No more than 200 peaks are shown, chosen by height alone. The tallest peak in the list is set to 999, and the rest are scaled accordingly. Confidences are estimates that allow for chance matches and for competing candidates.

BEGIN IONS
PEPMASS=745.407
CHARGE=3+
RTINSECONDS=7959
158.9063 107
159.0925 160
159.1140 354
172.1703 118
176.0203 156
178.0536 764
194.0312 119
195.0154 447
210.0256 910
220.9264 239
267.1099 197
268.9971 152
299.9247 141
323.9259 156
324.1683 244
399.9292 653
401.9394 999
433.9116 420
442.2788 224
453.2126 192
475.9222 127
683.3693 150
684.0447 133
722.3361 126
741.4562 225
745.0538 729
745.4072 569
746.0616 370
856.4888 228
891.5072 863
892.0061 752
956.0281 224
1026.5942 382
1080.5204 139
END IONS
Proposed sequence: SVHEPMQTGLKAVDSLVPIGR
How sure: 0.90
Alternative assignments: none
Mods: none
Monoisotopic mass: 2233.1889 Da
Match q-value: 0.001
Assigned peaks: a2 at 159.1140; b3 at 324.1683; y4 at 442.2788; b4 at 453.2126; y19³⁺ at 683.3693; y7 at 741.4562; precursor³⁺ at 745.4072; y8 at 856.4888; y17²⁺ at 891.5072; y17²⁺+i at 892.0061; y18²⁺ at 956.0281; y10 at 1026.5942; b10 at 1080.5204

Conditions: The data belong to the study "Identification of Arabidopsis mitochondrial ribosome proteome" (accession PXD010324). Species: Arabidopsis thaliana. Mitochondrial immunoprecipitates or sucrose gradient fractions were precipitated with ammonium acetate in methanol and digested with trypsin. They were analysed by nanoLC-ESI-MS/MS on an EASY-nLC 1000 coupled to a Q Exactive Plus with a 160-min gradient. Sample conditions: material: purified mitochondria from flowers; dose: 100 mM KCl. Enzyme: trypsin.